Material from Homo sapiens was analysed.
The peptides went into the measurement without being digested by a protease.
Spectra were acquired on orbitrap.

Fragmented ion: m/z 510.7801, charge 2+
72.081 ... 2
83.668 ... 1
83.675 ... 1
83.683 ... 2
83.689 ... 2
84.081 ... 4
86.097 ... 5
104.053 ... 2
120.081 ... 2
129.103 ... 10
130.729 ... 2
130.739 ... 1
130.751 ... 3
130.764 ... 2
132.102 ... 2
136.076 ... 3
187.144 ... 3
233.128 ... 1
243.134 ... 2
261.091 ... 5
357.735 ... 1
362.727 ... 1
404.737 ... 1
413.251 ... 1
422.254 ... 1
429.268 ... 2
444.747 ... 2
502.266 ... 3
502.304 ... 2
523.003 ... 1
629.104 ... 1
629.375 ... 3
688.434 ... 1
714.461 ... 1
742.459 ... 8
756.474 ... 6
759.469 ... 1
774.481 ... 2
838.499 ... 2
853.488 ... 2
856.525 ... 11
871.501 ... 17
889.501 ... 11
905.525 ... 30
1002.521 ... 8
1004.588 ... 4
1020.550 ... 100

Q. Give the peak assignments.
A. y7 (905.525) | b5 (629.375) | b6 +I (742.459) | b7 +E (871.501) | y2-H2O (261.091) | y7-NH3(2+) (444.747) | b6-H2O(2+) (362.727) | b7-H2O (853.488) | a6 (714.461) | p-NH3(2+) (502.266) | p (1020.550) | immonium K-NH3 (84.081) | immonium L/I (86.097) | immonium M (104.053)

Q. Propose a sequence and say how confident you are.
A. DTRKKIEM - 99%

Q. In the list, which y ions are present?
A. y7.

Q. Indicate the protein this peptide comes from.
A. Activating signal cointegrator 1 complex subunit 1 (ASCC1, Q8N9N2), residues 107 to 114.